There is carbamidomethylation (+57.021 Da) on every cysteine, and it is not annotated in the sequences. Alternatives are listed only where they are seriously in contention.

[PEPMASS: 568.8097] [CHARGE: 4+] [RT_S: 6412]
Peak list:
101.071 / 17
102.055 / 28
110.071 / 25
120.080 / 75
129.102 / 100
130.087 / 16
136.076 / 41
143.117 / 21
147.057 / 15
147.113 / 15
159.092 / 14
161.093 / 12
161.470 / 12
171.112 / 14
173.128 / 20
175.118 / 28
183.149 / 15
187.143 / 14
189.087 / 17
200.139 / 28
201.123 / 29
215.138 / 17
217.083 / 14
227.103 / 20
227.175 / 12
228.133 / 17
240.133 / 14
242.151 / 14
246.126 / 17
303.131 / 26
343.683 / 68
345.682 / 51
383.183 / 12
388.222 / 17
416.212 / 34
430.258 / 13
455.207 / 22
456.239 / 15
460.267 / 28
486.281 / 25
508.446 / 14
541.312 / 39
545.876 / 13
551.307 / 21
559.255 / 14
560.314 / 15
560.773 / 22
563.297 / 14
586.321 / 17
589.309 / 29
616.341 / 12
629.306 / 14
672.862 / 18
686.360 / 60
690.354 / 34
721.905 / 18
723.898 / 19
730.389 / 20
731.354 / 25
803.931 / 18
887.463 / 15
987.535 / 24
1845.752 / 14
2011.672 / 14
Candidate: TSNILSDVVDLKTSLPEWVR
Match confidence: secure, 99%
Calculated mass: 2271.2111 Da
Precursor error: -0.6 ppm
Explained intensity: 29%
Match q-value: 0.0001
Stretches of unproven order: T1-S2, L5-S6, V9-K12, T13-L15, W18-V19
Peak labels: {"102.055": "immonium E", "159.092": "immonium W", "161.093": "a2", "175.118": "y1", "189.087": "b2", "303.131": "b3", "343.683": "y5++", "388.222": "a4", "416.212": "b4", "460.267": "y3", "589.309": "y4", "616.341": "b6", "686.360": "y5", "721.905": "y12++", "731.354": "b7", "987.535": "y8"}

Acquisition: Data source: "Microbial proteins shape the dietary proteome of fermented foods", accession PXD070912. Conditions of this sample: material: tempeh; extract: SDS lysate, S-Trap tryptic peptides. Protease for the digest: trypsin. The spectra come from Orbitrap Exploris 480, and fragmentation was by HCD.